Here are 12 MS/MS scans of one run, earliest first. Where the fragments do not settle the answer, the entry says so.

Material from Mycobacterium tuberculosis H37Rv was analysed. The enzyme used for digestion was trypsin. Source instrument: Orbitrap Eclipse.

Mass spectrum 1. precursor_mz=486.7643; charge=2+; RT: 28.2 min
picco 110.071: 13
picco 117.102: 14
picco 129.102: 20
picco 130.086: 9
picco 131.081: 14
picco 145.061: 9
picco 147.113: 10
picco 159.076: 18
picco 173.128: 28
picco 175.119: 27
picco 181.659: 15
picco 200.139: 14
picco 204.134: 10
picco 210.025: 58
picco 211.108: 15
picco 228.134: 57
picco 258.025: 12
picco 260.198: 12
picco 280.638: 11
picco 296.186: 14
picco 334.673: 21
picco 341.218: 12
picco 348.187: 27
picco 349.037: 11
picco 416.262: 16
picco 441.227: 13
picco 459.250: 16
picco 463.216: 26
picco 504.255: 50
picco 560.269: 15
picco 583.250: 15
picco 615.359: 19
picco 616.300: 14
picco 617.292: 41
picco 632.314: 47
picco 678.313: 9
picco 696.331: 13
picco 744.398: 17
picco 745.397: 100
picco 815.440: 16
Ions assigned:
- y8, 745.397
- b2, 228.134
- y6, 504.255
- y7, 632.314
- y1, 175.119
- b2-17, 211.108
- a2, 200.139
- b3, 341.218
Best hit: VQLQGSAGGR
Confidence: 0.90
Lower-ranked matches: n/a
Precursor mass error: -0.8 ppm; Backbone bonds with an ion: 4 of 9; Observed mass: 971.514 Da; Order taken from the database: V1-Q2, G5-G9

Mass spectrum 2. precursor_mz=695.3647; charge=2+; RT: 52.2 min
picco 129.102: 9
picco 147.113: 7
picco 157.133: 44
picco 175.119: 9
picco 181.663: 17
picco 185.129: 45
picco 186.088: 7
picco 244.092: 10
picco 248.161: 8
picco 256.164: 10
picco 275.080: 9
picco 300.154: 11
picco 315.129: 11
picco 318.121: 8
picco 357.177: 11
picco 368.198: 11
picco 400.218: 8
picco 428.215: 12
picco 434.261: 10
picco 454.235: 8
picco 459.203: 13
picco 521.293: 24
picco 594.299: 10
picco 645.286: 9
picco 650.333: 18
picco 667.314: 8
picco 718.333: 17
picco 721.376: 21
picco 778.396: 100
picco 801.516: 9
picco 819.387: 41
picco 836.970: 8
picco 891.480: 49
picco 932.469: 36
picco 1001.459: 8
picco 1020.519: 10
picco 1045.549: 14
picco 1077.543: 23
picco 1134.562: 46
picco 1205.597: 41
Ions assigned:
- y8, 778.396
- y9, 891.480
- y12, 1134.562
- b2, 185.129
- a2, 157.133
- y13, 1205.597
- y5, 521.293
- y11, 1077.543
- y7, 721.376
- y6, 650.333
- GGEL internal, 357.177
- AGGE internal, 315.129
- GEL internal, 300.154
- b3, 256.164
- y10, 1020.519
- y4, 434.261
- y13-18^2+, 594.299
- GGE internal, 244.092
- y1-18, 129.102
- y2, 248.161
- y1, 147.113
Best hit: LAAGGELGAESSVTK
Confidence: 0.99
Lower-ranked matches: n/a
Precursor mass error: +0.1 ppm; Backbone bonds with an ion: 12 of 14; Observed mass: 1388.715 Da; Order taken from the database: L1-A2, S12-V13
Probable second peptide in the scan: AGGC[Carbamidomethyl]LITGNEDGVK (2+), giving b3 186.088, b5 459.203, y7 718.333, y8 819.387, y9 932.469, y10 1045.549

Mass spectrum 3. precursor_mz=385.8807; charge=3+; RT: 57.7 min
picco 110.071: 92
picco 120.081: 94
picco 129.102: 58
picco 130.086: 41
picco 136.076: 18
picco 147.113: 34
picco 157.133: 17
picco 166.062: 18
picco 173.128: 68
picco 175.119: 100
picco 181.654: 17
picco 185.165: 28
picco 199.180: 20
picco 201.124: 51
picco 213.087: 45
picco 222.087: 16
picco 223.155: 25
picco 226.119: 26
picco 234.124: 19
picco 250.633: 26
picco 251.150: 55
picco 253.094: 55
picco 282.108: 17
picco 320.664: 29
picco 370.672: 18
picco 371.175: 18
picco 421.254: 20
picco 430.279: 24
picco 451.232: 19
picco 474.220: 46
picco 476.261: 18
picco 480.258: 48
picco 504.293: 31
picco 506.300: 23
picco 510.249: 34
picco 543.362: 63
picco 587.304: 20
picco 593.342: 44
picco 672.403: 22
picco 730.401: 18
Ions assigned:
- y1, 175.119
- Imm-H, 110.071
- y4, 480.258
- y5, 593.342
- Imm-Y, 136.076
- y6, 730.401
- PQLH internal, 476.261
Best hit: SPQLHLAAYR
Confidence: 0.90
Lower-ranked matches: n/a
Precursor mass error: +0.5 ppm; Backbone bonds with an ion: 4 of 9; Observed mass: 1154.620 Da; Order taken from the database: S1-L4, A7-Y9

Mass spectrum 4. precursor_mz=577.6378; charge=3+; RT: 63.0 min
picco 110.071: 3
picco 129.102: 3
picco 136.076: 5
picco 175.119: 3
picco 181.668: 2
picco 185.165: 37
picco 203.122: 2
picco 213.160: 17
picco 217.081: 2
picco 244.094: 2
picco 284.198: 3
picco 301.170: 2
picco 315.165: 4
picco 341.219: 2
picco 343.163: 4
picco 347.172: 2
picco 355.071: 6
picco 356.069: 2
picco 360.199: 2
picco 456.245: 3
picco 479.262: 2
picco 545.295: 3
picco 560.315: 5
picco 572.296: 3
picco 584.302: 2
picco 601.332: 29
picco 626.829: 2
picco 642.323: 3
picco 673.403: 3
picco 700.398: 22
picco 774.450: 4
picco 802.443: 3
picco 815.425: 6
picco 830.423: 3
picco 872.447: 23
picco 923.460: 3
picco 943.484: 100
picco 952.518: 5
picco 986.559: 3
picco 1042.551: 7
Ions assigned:
- Imm-Y, 136.076
- b9, 952.518
- y3-17, 315.165
- y1-18, 129.102
- y5, 642.323
- y14^2+, 830.423
- Imm-H, 110.071
- b10^2+, 545.295
- b11^2+, 626.829
- y4, 479.262
Best hit: ADLTRPAINHYFANK
Confidence: 0.90
Lower-ranked matches: n/a
Precursor mass error: +0.9 ppm; Backbone bonds with an ion: 4 of 14; Observed mass: 1729.892 Da; Order taken from the database: D2-N9, F12-K15
Probable second peptide in the scan: IVAGDVPESLR (2+), giving y1 175.119, b2 213.160, b3 284.198, b4 341.219, b5 456.245, y5 601.332, y6 700.398, y7 815.425, y8 872.447, y9 943.484, y10 1042.551

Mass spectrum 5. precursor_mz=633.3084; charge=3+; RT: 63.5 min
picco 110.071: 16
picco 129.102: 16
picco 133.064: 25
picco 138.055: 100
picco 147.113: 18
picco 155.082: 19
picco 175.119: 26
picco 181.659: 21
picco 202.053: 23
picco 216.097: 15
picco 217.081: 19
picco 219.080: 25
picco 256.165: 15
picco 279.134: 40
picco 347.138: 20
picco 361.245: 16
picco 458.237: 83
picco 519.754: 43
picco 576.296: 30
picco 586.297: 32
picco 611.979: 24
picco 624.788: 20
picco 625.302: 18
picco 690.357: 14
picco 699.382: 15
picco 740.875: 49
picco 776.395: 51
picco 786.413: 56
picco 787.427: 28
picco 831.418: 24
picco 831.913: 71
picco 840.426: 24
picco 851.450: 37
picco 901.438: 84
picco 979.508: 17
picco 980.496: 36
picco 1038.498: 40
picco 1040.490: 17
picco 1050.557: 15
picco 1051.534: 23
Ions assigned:
- y8, 901.438
- y4, 458.237
- y15-17^2+, 831.913
- y7, 786.413
- y14^2+, 776.395
- y13^2+, 740.875
- y9^2+, 519.754
- y9, 1038.498
- y5, 586.297
- y10^2+, 576.296
- y1, 175.119
- b2, 219.080
- precursor-64^3+, 611.979
- y15-18^2+, 831.418
- y15^2+, 840.426
- b3, 347.138
- b2-64, 155.082
- y11-17^2+, 625.302
- Imm-H, 110.071
- y6, 699.382
- y12^2+, 690.357
Best hit: AM[Oxidation]QATIDLHDSLQPGER
Confidence: 0.99
Lower-ranked matches: n/a
Precursor mass error: +1.8 ppm; Backbone bonds with an ion: 12 of 16; Observed mass: 1896.903 Da; Order taken from the database: A1-M2, I6-D7, P14-E16

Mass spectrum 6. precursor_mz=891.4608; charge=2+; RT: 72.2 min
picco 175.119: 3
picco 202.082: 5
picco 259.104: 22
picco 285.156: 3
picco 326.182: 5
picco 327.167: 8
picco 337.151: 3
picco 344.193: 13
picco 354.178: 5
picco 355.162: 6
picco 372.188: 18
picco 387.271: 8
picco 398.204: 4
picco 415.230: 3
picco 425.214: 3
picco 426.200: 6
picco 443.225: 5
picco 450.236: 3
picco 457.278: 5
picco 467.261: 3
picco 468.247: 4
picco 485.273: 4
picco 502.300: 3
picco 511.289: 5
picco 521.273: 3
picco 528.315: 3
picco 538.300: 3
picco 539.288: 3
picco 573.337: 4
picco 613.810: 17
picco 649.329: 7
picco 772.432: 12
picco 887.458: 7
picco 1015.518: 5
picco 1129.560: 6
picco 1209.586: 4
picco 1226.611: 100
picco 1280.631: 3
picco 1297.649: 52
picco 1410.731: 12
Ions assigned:
- y11, 1226.611
- y12, 1297.649
- b3, 259.104
- b4, 372.188
- y11^2+, 613.810
- a4, 344.193
- y13, 1410.731
- y7, 772.432
- y3, 387.271
- y12^2+, 649.329
- y8, 887.458
- b4-17, 355.162
- y10, 1129.560
- b4-18, 354.178
- b2, 202.082
- y9, 1015.518
- a5, 457.278
- b5, 485.273
- b5-17, 468.247
- b12, 1209.586
- y5, 573.337
- b6-18, 538.300
- b6-17, 539.288
- b13, 1280.631
- b5-18, 467.261
- NGL internal, 285.156
- y1, 175.119
- y4, 502.300
Best hit: SNGLIAPNQDAQADVLR
Confidence: 0.99
Lower-ranked matches: n/a
Precursor mass error: +0.2 ppm; Backbone bonds with an ion: 13 of 16; Observed mass: 1780.907 Da; Order taken from the database: S1-N2, A11-Q12, V15-L16

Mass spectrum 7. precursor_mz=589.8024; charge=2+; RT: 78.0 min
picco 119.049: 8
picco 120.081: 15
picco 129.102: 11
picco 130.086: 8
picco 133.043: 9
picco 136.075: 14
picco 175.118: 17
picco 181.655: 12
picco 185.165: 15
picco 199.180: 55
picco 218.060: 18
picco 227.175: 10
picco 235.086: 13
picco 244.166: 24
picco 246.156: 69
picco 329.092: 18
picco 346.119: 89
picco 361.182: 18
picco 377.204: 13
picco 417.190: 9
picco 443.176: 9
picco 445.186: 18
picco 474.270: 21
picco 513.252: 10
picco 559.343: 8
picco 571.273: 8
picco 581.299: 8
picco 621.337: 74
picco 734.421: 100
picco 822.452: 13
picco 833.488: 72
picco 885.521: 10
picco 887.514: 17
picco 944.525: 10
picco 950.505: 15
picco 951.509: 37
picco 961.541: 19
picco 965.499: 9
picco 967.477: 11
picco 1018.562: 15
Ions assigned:
- y6, 734.421
- b3, 346.119
- y5, 621.337
- y7, 833.488
- y2, 246.156
- y4, 474.270
- y8, 961.541
- b2, 218.060
- y3, 361.182
- b3-17, 329.092
- b4, 445.186
- y1, 175.118
- Imm-F, 120.081
- y9, 1018.562
- y8-17, 944.525
- a1, 133.043
- a4, 417.190
- precursor-17^2+, 581.299
Best hit: C[Carbamidomethyl]GQVLFIDAR
Confidence: 0.99
Lower-ranked matches: n/a
Precursor mass error: -1.0 ppm; Backbone bonds with an ion: 9 of 9; Observed mass: 1177.590 Da; Order taken from the database: none

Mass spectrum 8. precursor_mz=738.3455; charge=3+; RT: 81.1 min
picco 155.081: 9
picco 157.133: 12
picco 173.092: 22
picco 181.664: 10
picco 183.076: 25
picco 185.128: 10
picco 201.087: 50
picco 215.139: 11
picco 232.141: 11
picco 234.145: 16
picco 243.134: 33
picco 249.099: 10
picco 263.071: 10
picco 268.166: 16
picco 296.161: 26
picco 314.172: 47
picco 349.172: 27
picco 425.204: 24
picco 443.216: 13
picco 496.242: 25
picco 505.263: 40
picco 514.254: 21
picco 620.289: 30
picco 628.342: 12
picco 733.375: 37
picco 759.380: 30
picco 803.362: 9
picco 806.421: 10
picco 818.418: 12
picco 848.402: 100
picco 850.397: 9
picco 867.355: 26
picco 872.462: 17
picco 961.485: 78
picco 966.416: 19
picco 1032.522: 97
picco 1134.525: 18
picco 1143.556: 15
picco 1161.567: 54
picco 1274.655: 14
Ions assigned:
- b15^2+, 848.402
- b7, 759.380
- y8, 867.355
- y9, 966.416
- b10, 1134.525
- b8, 872.462
Best hit: FRDGSPVIM[Oxidation]DLVSM[Oxidation]DNADAK
Confidence: 0.90
Lower-ranked matches: n/a
Precursor mass error: +0.3 ppm; Backbone bonds with an ion: 6 of 19; Observed mass: 2212.015 Da; Order taken from the database: F1-V7, M9-D10, S13-D15, N16-K20
Probable second peptide in the scan: EALEAIDLDGVDSK (2+), giving b2 201.087, y2 234.145, b3 314.172, y3 349.172, b4 443.216, y5 505.263, b5 514.254, y6 620.289, y7 733.375, y9 961.485, y10 1032.522, y11 1161.567, y12 1274.655

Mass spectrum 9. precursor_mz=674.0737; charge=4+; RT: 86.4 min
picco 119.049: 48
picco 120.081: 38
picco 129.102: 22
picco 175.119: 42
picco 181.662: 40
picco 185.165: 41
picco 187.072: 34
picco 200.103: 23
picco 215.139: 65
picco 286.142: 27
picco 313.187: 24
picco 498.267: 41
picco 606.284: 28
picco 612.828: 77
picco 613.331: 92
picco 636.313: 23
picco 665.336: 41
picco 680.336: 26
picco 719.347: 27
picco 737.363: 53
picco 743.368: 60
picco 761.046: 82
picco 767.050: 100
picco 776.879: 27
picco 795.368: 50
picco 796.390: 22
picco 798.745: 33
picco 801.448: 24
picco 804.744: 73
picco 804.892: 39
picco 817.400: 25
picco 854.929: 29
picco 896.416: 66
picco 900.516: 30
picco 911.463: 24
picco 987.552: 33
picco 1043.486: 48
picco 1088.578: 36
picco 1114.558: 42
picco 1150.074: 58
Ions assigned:
- y7, 896.416
- a2, 215.139
- y6, 795.368
- y8, 1043.486
- y1, 175.119
- Imm-F, 120.081
- y5, 680.336
- b11-18^2+, 636.313
Best hit: EIILLHHTDC[Carbamidomethyl]GM[Oxidation]LTFTDDDFKR
Confidence: 0.60
Lower-ranked matches: n/a
Observed mass: 2692.266 Da

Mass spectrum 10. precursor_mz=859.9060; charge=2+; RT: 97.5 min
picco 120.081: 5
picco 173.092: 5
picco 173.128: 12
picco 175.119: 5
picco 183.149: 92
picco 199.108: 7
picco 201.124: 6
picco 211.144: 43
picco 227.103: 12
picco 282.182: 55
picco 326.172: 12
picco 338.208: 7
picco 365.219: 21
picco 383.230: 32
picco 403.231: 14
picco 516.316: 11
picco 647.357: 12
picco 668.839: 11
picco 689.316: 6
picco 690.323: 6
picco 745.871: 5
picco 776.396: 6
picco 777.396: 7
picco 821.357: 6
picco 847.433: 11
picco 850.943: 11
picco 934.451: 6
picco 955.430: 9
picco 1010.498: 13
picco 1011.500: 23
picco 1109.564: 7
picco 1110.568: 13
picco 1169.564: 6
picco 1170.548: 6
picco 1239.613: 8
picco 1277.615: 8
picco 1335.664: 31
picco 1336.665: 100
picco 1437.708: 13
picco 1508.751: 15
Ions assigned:
- a2, 173.128
- y7, 955.430
- b2, 201.124
- y9, 1169.564
- Imm-F, 120.081
- y1, 175.119
Best hit: SLSDFTIQTSDWYR
Confidence: 0.90
Lower-ranked matches: n/a
Precursor mass error: +1.6 ppm; Backbone bonds with an ion: 4 of 13; Observed mass: 1717.797 Da; Order taken from the database: S1-L2, S3-F5, T6-I7, Q8-Y13
Probable second peptide in the scan: PIATPEVYAEMLGQAK (2+), giving b2 211.144, b3 282.182, b4 383.230, y4 403.231, y5 516.316, y6 647.357, y7 776.396, y8 847.433, y9 1010.498, y10 1109.564, y12 1335.664

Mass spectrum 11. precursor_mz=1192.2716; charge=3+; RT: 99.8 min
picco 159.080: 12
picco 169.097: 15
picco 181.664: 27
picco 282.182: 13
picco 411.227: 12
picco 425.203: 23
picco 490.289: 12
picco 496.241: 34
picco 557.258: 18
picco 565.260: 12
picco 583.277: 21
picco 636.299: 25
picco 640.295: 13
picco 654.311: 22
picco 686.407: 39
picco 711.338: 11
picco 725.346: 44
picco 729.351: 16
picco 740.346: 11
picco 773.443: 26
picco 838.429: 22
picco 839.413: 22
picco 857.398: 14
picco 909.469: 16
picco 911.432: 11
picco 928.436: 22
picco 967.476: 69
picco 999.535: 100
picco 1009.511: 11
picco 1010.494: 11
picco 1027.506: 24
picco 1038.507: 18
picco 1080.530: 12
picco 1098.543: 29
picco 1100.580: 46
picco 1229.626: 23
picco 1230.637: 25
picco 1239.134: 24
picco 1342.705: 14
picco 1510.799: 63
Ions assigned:
- y9, 999.535
- y14, 1510.799
- y10, 1100.580
- y6, 686.407
- PPTEA internal, 496.241
- b11, 1098.543
- y7, 773.443
- y24-17^2+, 1230.637
- b10, 1027.506
- y24^2+, 1239.134
- PPTE internal, 425.203
- y11, 1229.626
- b9, 928.436
- b5, 557.258
- AP internal, 169.097
- y12, 1342.705
- b8, 857.398
- PAL internal, 282.182
- b6-18, 640.295
- b11-18, 1080.530
- y4, 490.289
- b7-18, 711.338
Best hit: AEDQLTAQAVAPPTEASAALEPALETPESPVETLK
Confidence: 0.90
Lower-ranked matches: n/a
Precursor mass error: -0.2 ppm; Backbone bonds with an ion: 13 of 34; Observed mass: 3573.793 Da; Order taken from the database: A1-L5, T6-Q8, P12-E21, P22-A23, P27-E28, P30-V31, E32-K35

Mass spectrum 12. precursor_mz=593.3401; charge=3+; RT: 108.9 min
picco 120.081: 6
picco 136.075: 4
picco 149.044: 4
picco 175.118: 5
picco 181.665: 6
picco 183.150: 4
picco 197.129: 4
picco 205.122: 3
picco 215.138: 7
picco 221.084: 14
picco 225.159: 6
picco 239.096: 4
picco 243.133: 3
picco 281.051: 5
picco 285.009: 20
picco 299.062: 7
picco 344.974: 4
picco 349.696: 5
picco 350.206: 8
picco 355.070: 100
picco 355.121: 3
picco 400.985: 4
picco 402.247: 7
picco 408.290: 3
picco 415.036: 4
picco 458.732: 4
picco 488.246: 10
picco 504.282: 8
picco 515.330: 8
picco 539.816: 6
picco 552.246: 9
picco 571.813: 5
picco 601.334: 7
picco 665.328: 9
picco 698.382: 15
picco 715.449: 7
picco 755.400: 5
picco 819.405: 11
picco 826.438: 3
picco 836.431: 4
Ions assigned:
- y6, 698.382
- y4, 488.246
- a2, 215.138
- y5, 601.334
- y1, 175.118
- y6^2+, 349.696
- y8, 826.438
- b2, 243.133
Best hit: LEVVGLILDGAPISPER
Confidence: 0.90
Lower-ranked matches: n/a
Precursor mass error: -0.0 ppm; Backbone bonds with an ion: 6 of 16; Observed mass: 1776.998 Da; Order taken from the database: L1-E2, V3-D9, G10-A11, S14-E16